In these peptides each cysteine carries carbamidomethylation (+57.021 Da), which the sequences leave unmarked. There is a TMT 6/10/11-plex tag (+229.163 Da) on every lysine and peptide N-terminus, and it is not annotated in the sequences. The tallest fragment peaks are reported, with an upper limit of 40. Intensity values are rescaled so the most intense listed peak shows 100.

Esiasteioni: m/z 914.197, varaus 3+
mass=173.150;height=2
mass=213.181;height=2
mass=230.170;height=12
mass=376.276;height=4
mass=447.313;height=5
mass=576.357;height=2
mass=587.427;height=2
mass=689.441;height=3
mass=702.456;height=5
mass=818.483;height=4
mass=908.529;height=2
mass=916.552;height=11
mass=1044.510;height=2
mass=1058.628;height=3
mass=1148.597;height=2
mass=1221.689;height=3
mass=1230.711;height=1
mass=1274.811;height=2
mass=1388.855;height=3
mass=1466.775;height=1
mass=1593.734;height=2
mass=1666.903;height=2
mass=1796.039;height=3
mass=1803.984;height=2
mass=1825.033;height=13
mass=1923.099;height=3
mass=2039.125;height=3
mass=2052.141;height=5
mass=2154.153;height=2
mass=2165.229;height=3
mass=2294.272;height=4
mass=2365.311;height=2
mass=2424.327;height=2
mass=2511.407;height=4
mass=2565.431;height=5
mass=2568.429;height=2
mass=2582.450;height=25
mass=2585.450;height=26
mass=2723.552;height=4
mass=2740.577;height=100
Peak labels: y1 +K at 376.276 | y2 +A at 447.313 | y3 +E at 576.357 | y4 +L at 689.441 | y5 +E at 818.483 | y7 +KV at 1274.811 | y8 +N at 1388.855 | y12 at 1825.033 | y14 +VD at 2039.125 | y15 +D at 2154.153 | b1 +K at 587.427 | b2 +D at 702.456 | b4 +VD at 916.552 | b6 +AA at 1058.628 | b7 +Y at 1221.689 | b9 +MN at 1466.775 | b11 +KV at 1923.099 | b12 +E at 2052.141 | b13 +L at 2165.229 | b14 +E at 2294.272 | b15 +A at 2365.311 | prec-NH3^3 at 908.529 | prec at 2740.577 | intact tag at 230.170
Ranking:
  KDVDAAYMNKVELEAK	firm
Elemental formula: C111[13C]16H210N24[15N]4O35S; Calculated monoisotopic mass: 2739.5652 Da; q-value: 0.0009; Observed mass: 2739.569 Da

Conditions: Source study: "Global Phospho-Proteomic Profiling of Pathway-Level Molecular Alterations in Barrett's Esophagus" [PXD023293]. This one is from Homo sapiens. Proteolytic enzyme: trypsin. Acquired on Q Exactive HF-X. The peak lists were processed by MaxQuant, which moves fragments of known charge to their 1+ m/z.